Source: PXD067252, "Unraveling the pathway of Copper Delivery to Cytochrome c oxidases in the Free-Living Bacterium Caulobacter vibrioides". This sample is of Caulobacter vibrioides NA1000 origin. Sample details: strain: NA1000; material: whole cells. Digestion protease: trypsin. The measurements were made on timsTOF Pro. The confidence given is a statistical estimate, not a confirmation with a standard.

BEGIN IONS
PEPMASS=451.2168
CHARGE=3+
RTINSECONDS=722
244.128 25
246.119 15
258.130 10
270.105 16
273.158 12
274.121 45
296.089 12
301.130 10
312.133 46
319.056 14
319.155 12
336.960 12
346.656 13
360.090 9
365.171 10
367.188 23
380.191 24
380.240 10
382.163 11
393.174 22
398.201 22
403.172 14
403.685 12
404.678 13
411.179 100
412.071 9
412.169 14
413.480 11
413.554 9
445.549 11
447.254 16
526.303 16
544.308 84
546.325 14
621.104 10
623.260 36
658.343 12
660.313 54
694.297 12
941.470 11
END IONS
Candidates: no reliable match
Observed mass: 1350.629 Da